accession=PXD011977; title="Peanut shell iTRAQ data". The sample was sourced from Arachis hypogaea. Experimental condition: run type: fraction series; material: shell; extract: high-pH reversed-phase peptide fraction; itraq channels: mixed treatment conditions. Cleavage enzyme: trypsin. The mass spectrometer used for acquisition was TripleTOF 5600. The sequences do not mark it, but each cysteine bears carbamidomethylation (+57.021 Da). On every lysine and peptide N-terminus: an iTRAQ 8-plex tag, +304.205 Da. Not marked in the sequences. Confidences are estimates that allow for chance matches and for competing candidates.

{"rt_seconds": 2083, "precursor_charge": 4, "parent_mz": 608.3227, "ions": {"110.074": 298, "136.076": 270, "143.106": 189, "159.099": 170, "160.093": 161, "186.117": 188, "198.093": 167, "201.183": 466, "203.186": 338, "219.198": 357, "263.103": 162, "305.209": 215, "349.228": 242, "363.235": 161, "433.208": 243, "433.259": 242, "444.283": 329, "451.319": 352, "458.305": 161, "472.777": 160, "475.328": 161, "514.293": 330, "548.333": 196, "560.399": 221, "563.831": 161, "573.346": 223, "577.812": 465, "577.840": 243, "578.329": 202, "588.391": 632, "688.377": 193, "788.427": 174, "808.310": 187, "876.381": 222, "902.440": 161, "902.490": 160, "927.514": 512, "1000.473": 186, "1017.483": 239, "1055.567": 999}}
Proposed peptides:
- GLLHSDQVLFNGGSQDALVR (confidence 0.30)
- none of these (confidence 0.70)
Explained peaks: 110.074 -> immonium H; 305.209 -> intact tag; 363.235 -> b4^2+; 458.305 -> y4; 560.399 -> a3; 573.346 -> y5; 588.391 -> b3; 688.377 -> y13^2+; 788.427 -> y7; 927.514 -> b6; 1055.567 -> b7